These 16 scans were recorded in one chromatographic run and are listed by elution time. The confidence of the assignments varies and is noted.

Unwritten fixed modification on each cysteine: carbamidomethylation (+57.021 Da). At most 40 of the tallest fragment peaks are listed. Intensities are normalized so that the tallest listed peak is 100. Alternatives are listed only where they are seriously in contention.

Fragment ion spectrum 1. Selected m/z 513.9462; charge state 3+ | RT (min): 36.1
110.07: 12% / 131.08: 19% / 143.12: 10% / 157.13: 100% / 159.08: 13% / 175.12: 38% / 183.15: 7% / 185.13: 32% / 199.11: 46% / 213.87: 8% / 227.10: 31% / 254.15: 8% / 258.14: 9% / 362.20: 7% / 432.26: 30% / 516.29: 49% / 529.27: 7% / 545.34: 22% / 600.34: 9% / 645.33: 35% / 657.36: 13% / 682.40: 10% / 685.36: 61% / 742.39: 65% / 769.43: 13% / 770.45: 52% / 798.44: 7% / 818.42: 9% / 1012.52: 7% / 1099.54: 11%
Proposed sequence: VRDTGVGLPEGQVGR (prob. 0.90)
Monoisotopic mass: 1538.8165 Da; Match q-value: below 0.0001
Peaks accounted for:
110.07: 12% = ? / 131.08: 19% = ? / 143.12: 10% = ? / 157.13: 100% = ? / 159.08: 13% = ? / 175.12: 38% = y1 / 183.15: 7% = ? / 185.13: 32% = ? / 199.11: 46% = ? / 213.87: 8% = ? / 227.10: 31% = ? / 254.15: 8% = ? / 258.14: 9% = int. TGV / 362.20: 7% = ? / 432.26: 30% = ? / 516.29: 49% = y5 / 529.27: 7% = b5 / 545.34: 22% = ? / 600.34: 9% = ? / 645.33: 35% = y6 / 657.36: 13% = a7 / 682.40: 10% = ? / 685.36: 61% = b7 / 742.39: 65% = y7 / 769.43: 13% = ? / 770.45: 52% = a8 / 798.44: 7% = b8 / 818.42: 9% = ? / 1012.52: 7% = ? / 1099.54: 11% = ?
Looks chimeric with: ALSAVSDQSHIASVR (3+), giving b2 185.13, y4 432.26, y5 545.34, y6 682.40, y7 769.43, y9 1012.52

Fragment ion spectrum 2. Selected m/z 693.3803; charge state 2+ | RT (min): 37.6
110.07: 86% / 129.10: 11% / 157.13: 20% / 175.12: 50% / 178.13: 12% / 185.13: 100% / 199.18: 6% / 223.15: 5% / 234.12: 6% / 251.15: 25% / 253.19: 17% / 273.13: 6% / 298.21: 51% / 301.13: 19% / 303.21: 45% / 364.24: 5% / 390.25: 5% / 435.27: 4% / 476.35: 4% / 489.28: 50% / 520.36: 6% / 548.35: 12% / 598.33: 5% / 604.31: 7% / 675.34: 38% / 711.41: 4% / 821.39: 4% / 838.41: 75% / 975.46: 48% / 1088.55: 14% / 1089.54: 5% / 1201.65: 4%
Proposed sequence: IALLHYADGEKR (prob. 0.99)
Monoisotopic mass: 1384.7463 Da; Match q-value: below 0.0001
Peaks accounted for:
110.07: 86% = H immonium / 129.10: 11% = ? / 157.13: 20% = a2 / 175.12: 50% = y1 / 178.13: 12% = ? / 185.13: 100% = b2 / 199.18: 6% = ? / 223.15: 5% = int. LH-CO / 234.12: 6% = ? / 251.15: 25% = int. LH / 253.19: 17% = ? / 273.13: 6% = int. HY-CO / 298.21: 51% = b3 / 301.13: 19% = int. HY / 303.21: 45% = y2 / 364.24: 5% = int. LLH / 390.25: 5% = ? / 435.27: 4% = int. ALLH / 476.35: 4% = ? / 489.28: 50% = y4 / 520.36: 6% = a5 / 548.35: 12% = b5 / 598.33: 5% = ? / 604.31: 7% = y5 / 675.34: 38% = y6 / 711.41: 4% = ? / 821.39: 4% = ? / 838.41: 75% = y7 / 975.46: 48% = y8 / 1088.55: 14% = y9 / 1089.54: 5% = ? / 1201.65: 4% = ?

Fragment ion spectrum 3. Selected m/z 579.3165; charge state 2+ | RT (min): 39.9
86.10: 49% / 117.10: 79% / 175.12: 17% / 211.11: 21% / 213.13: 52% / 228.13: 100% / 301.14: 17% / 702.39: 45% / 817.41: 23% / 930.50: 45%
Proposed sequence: VQIDGVVQSGR (prob. 0.90)
Monoisotopic mass: 1156.6200 Da; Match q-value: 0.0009
Peaks accounted for:
86.10: 49% = L/I immonium / 117.10: 79% = ? / 175.12: 17% = y1 / 211.11: 21% = b2-NH3 / 213.13: 52% = ? / 228.13: 100% = b2 / 301.14: 17% = ? / 702.39: 45% = y7 / 817.41: 23% = y8 / 930.50: 45% = y9

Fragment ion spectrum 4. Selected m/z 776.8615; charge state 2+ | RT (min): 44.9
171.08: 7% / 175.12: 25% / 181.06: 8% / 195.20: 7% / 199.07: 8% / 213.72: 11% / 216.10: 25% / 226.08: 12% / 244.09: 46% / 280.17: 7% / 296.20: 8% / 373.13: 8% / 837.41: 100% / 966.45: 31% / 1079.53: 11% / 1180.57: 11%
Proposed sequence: NEETLEPTTYAER (prob. 0.99)
Monoisotopic mass: 1551.7053 Da; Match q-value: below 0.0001
Peaks accounted for:
171.08: 7% = ? / 175.12: 25% = y1 / 181.06: 8% = ? / 195.20: 7% = ? / 199.07: 8% = ? / 213.72: 11% = ? / 216.10: 25% = a2 / 226.08: 12% = b2-H2O / 244.09: 46% = b2 / 280.17: 7% = ? / 296.20: 8% = ? / 373.13: 8% = b3 / 837.41: 100% = y7 / 966.45: 31% = y8 / 1079.53: 11% = y9 / 1180.57: 11% = y10

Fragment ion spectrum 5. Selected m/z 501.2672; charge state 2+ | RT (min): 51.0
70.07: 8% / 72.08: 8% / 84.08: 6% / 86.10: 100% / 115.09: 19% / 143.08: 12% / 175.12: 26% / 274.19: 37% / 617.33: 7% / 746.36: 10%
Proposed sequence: AALELDDVR (prob. 0.99)
Monoisotopic mass: 1000.5189 Da; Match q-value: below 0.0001
Peaks accounted for:
70.07: 8% = ? / 72.08: 8% = V immonium / 84.08: 6% = ? / 86.10: 100% = L/I immonium / 115.09: 19% = a2 / 143.08: 12% = b2 / 175.12: 26% = y1 / 274.19: 37% = y2 / 617.33: 7% = ? / 746.36: 10% = y6

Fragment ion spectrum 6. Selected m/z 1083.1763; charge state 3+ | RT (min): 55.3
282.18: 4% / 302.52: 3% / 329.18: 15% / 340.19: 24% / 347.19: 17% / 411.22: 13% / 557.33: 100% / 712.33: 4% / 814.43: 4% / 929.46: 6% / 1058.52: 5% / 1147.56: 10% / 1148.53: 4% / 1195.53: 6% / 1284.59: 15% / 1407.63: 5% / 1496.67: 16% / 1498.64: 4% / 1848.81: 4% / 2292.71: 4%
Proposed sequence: VSLDENADFRHPDHAELEDKDAADPLEAK (prob. 0.90)
Monoisotopic mass: 3246.5065 Da; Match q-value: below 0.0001
Peaks accounted for:
282.18: 4% = b3-H2O / 302.52: 3% = ? / 329.18: 15% = y3-H2O / 340.19: 24% = int. PLE / 347.19: 17% = y3 / 411.22: 13% = int. PLEA / 557.33: 100% = y5 / 712.33: 4% = b7-NH3 / 814.43: 4% = y8 / 929.46: 6% = y9 / 1058.52: 5% = ? / 1147.56: 10% = b10 / 1148.53: 4% = ? / 1195.53: 6% = ? / 1284.59: 15% = b11 / 1407.63: 5% = ? / 1496.67: 16% = b13 / 1498.64: 4% = ? / 1848.81: 4% = ? / 2292.71: 4% = ?

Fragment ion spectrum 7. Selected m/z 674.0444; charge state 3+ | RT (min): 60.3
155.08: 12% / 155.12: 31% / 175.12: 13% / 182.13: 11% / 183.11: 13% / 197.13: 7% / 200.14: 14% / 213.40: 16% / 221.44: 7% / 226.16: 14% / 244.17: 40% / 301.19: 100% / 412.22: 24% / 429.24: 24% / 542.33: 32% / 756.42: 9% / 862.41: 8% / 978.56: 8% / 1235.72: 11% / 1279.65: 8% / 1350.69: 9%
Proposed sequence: KAADDAGRPVAVLVDLQGPK (prob. 0.90)
Monoisotopic mass: 2019.1113 Da; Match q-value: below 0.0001
Peaks accounted for:
155.08: 12% = int. GP / 155.12: 31% = ? / 175.12: 13% = ? / 182.13: 11% = b2-H2O / 183.11: 13% = b2-NH3 / 197.13: 7% = int. PV / 200.14: 14% = b2 / 213.40: 16% = ? / 221.44: 7% = ? / 226.16: 14% = y2-H2O / 244.17: 40% = y2 / 301.19: 100% = y3 / 412.22: 24% = y4-NH3 / 429.24: 24% = y4 / 542.33: 32% = y5 / 756.42: 9% = y7 / 862.41: 8% = ? / 978.56: 8% = ? / 1235.72: 11% = ? / 1279.65: 8% = ? / 1350.69: 9% = ?

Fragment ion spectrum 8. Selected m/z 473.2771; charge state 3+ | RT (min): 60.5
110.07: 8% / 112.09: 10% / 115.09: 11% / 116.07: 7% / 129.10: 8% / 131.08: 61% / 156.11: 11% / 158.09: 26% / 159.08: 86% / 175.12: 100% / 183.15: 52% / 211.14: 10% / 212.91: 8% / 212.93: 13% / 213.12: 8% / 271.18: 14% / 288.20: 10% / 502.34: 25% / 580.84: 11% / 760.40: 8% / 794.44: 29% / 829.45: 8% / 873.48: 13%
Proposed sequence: TGVPIRYETILR (prob. 0.99)
Monoisotopic mass: 1416.8089 Da; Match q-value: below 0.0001
Peaks accounted for:
110.07: 8% = ? / 112.09: 10% = R-NH3 immonium / 115.09: 11% = ? / 116.07: 7% = ? / 129.10: 8% = ? / 131.08: 61% = a2 / 156.11: 11% = ? / 158.09: 26% = y1-NH3 / 159.08: 86% = b2 / 175.12: 100% = y1 / 183.15: 52% = int. PI-CO / 211.14: 10% = int. PI / 212.91: 8% = ? / 212.93: 13% = ? / 213.12: 8% = ? / 271.18: 14% = y2-NH3 / 288.20: 10% = y2 / 502.34: 25% = y4 / 580.84: 11% = y9++ / 760.40: 8% = int. PIRYET / 794.44: 29% = y6 / 829.45: 8% = ? / 873.48: 13% = ?

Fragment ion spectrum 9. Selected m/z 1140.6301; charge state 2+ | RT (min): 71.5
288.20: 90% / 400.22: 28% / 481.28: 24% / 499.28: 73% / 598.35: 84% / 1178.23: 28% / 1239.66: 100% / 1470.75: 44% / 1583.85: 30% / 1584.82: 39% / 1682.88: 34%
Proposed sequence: VGDKVVVISGSPPGIIGSTNDIR (prob. 0.90)
Monoisotopic mass: 2279.2485 Da; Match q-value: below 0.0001
Peaks accounted for:
288.20: 90% = y2 / 400.22: 28% = b4 / 481.28: 24% = b5-H2O / 499.28: 73% = b5 / 598.35: 84% = b6 / 1178.23: 28% = ? / 1239.66: 100% = y12 / 1470.75: 44% = y15 / 1583.85: 30% = y16 / 1584.82: 39% = ? / 1682.88: 34% = y17

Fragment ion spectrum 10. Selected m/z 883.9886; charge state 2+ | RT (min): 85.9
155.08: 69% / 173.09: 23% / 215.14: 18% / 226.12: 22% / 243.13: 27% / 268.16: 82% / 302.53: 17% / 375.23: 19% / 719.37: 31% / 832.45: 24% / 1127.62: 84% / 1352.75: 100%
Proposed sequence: ATLEPGAPVVIAASDLSR (prob. 0.90)
Monoisotopic mass: 1765.9574 Da; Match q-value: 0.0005
Peaks accounted for:
155.08: 69% = b2-H2O / 173.09: 23% = b2 / 215.14: 18% = int. TL / 226.12: 22% = int. PGA / 243.13: 27% = int. LE / 268.16: 82% = b3-H2O / 302.53: 17% = ? / 375.23: 19% = y3 / 719.37: 31% = y7 / 832.45: 24% = y8 / 1127.62: 84% = y11 / 1352.75: 100% = y14

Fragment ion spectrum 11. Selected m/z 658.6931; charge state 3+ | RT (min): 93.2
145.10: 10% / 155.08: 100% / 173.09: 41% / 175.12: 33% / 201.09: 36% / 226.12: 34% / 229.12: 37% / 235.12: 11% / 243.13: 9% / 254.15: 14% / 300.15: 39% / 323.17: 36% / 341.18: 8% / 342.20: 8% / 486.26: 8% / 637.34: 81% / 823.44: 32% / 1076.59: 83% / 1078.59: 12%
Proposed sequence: ATAELLDALPGVSVPHLDR (prob. 0.90)
Monoisotopic mass: 1973.0582 Da; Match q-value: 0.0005
Peaks accounted for:
145.10: 10% = a2 / 155.08: 100% = b2-H2O / 173.09: 41% = b2 / 175.12: 33% = y1 / 201.09: 36% = int. AE / 226.12: 34% = b3-H2O / 229.12: 37% = int. LD / 235.12: 11% = int. PH / 243.13: 9% = int. EL / 254.15: 14% = int. PGV / 300.15: 39% = int. LDA / 323.17: 36% = ? / 341.18: 8% = int. PGVS / 342.20: 8% = int. LLD / 486.26: 8% = b5 / 637.34: 81% = y5 / 823.44: 32% = y7 / 1076.59: 83% = y10 / 1078.59: 12% = ?

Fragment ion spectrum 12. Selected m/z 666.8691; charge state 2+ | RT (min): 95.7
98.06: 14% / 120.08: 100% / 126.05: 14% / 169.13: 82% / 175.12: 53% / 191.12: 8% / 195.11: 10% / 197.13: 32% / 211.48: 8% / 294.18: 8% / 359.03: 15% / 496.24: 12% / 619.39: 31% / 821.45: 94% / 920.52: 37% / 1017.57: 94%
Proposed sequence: FAPPVSDFALLR (prob. 0.90)
Monoisotopic mass: 1331.7238 Da; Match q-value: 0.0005
Peaks accounted for:
98.06: 14% = ? / 120.08: 100% = F immonium / 126.05: 14% = ? / 169.13: 82% = int. PV-CO / 175.12: 53% = y1 / 191.12: 8% = a2 / 195.11: 10% = int. PP / 197.13: 32% = int. PV / 211.48: 8% = ? / 294.18: 8% = int. PPV / 359.03: 15% = ? / 496.24: 12% = int. PPVSD / 619.39: 31% = y5 / 821.45: 94% = y7 / 920.52: 37% = y8 / 1017.57: 94% = y9

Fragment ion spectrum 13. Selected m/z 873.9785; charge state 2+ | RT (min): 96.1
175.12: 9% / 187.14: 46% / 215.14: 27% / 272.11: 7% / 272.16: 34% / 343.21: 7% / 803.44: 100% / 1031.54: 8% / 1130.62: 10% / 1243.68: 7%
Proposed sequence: TLGMTIVIDPYTVPAR (prob. 0.99)
Monoisotopic mass: 1745.9386 Da; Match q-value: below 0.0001
Peaks accounted for:
175.12: 9% = y1 / 187.14: 46% = a2 / 215.14: 27% = b2 / 272.11: 7% = ? / 272.16: 34% = b3 / 343.21: 7% = y3 / 803.44: 100% = y7 / 1031.54: 8% = y9 / 1130.62: 10% = y10 / 1243.68: 7% = y11

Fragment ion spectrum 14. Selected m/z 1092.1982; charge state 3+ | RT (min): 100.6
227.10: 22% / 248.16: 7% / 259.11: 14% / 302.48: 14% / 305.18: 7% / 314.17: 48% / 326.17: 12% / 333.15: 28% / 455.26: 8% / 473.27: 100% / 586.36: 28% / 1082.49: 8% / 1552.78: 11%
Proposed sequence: ALEFGQPEPVETYSSSPHLFEDLDIPAGTK (prob. 0.60); alternatively none of these (prob. 0.40)
Peaks accounted for:
227.10: 22% = int. PE / 248.16: 7% = y2 / 259.11: 14% = ? / 302.48: 14% = ? / 305.18: 7% = y3 / 314.17: 48% = b3 / 326.17: 12% = int. EPV / 333.15: 28% = int. FGQ / 455.26: 8% = y5-H2O / 473.27: 100% = y5 / 586.36: 28% = y6 / 1082.49: 8% = ? / 1552.78: 11% = y14

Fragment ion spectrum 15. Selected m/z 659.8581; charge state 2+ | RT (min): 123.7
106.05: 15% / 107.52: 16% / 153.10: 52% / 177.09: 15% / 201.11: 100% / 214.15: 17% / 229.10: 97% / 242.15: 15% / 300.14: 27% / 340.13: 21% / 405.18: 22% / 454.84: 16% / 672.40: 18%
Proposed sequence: QIAIFVLEPMAS (prob. 0.90)
Monoisotopic mass: 1317.7003 Da; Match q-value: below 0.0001
Peaks accounted for:
106.05: 15% = y1 / 107.52: 16% = ? / 153.10: 52% = ? / 177.09: 15% = y2 / 201.11: 100% = ? / 214.15: 17% = a2 / 229.10: 97% = ? / 242.15: 15% = b2 / 300.14: 27% = ? / 340.13: 21% = ? / 405.18: 22% = y4 / 454.84: 16% = ? / 672.40: 18% = ?

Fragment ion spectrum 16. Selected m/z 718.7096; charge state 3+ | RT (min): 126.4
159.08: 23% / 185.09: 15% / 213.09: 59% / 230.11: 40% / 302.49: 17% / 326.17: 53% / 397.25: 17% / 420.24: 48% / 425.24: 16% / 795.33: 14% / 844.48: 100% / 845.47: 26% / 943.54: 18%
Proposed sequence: TGAMFASELFGVVPDLVTTAK (prob. 0.90)
Monoisotopic mass: 2153.1078 Da; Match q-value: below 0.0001
Peaks accounted for:
159.08: 23% = b2 / 185.09: 15% = int. PD-CO / 213.09: 59% = int. PD / 230.11: 40% = b3 / 302.49: 17% = ? / 326.17: 53% = int. PDL / 397.25: 17% = ? / 420.24: 48% = y4 / 425.24: 16% = int. VPDL / 795.33: 14% = b8 / 844.48: 100% = y8 / 845.47: 26% = ? / 943.54: 18% = y9

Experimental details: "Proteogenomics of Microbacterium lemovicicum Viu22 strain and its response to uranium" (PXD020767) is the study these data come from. The sample originates from Microbacterium sp. LEw-1055. The sample: strain: Viu22. The protease used was trypsin. Spectra from Q Exactive HF.